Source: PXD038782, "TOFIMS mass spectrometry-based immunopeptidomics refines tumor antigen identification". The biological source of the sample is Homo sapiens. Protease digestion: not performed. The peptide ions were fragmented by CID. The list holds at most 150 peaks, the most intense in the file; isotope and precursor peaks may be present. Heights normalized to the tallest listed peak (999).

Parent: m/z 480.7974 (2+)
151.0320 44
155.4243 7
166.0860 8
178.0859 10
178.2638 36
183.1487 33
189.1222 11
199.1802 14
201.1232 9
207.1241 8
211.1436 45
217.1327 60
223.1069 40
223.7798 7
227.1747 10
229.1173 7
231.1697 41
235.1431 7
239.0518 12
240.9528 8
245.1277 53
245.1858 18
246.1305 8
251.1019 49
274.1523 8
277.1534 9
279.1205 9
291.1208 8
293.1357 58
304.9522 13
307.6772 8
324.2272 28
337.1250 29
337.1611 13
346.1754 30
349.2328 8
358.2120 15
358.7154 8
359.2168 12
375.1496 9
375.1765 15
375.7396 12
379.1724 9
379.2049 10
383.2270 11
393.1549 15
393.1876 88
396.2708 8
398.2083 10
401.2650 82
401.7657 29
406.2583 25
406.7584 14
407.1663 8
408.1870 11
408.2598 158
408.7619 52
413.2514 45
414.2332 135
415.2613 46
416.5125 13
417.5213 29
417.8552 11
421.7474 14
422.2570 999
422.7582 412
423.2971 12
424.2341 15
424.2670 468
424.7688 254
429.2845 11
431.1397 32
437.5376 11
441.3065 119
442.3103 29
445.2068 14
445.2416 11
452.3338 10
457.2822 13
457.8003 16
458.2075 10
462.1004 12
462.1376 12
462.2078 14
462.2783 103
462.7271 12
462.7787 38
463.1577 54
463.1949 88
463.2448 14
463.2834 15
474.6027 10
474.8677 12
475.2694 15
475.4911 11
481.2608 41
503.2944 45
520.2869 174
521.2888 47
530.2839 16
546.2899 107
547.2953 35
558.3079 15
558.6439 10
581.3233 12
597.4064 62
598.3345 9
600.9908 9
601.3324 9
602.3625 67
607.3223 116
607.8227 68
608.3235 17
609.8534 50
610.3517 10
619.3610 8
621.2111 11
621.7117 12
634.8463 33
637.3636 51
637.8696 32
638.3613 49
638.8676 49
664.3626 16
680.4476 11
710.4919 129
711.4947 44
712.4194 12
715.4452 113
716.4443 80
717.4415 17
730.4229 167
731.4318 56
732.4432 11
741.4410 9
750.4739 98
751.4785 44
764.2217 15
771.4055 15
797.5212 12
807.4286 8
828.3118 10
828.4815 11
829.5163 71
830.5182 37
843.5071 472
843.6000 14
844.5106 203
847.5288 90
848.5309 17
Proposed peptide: YSIRPLIV, near certain, 99%
Matched intensity: 44%
Backbone bonds with an ion: 6 of 7
Protein: Inositol 1,4,5-trisphosphate-gated calcium channel ITPR3 (ITPR3, Q14573)
Protein's organism: Homo sapiens
Precursor neutral mass: 959.580 Da
Residues whose order the peaks leave open: P5-L6
Peak identities: [(183.1487, "int. PL-28"), (199.1802, "int. LI-28"), (201.1232, "int. SI"), (211.1436, "int. PL"), (223.1069, "a2"), (227.1747, "int. LI"), (231.1697, "y2"), (251.1019, "b2"), (324.2272, "int. PLI"), (346.1754, "b3-18"), (413.2514, "b7-18^2"), (422.2570, "b7^2"), (422.7582, "b7^2 13C"), (423.2971, "y4-18"), (441.3065, "y4"), (442.3103, "y4 13C"), (520.2869, "b4"), (521.2888, "b4 13C"), (597.4064, "y5"), (710.4919, "y6"), (711.4947, "y6 13C"), (712.4194, "b6-18"), (730.4229, "b6"), (731.4318, "b6 13C"), (797.5212, "y7"), (843.5071, "b7"), (844.5106, "b7 13C")]